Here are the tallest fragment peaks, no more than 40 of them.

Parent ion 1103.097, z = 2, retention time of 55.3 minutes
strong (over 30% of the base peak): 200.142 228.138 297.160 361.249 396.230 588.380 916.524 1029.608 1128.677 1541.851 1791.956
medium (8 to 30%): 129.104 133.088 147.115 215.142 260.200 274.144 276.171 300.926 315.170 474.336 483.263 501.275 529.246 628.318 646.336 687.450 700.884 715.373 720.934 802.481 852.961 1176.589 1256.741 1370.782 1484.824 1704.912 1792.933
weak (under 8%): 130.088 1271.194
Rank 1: NLSVSYGNNQVLNDVNLTIK - secure
Share of listed intensity explained: 86% | Bond coverage: 18 of 19
Peak assignments:
  147.115 y1
  260.200 y2
  361.249 y3
  474.336 y4
  588.380 y5
  687.450 y6
  802.481 y7
  916.524 y8
  1029.608 y9
  1128.677 y10
  1256.741 y11
  1370.782 y12
  1484.824 y13
  1541.851 y14
  1704.912 y15
  852.961 y15++
  1791.956 y16
  228.138 b2
  315.170 b3
  501.275 b5
  1176.589 b11
  129.104 y1-H2O
  130.088 y1-NH3
  297.160 b3-H2O
  396.230 b4-H2O
  483.263 b5-H2O
  200.142 a2
  215.142 LT internal
  274.144 SVS internal

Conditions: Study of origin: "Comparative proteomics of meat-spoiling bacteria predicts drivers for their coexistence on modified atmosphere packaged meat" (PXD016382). Experimental condition: material: bacterial cells; medium: meat simulation medium; time: exponential growth phase. Proteins were digested with trypsin. Spectra were recorded on Q Exactive HF-X using HCD fragmentation.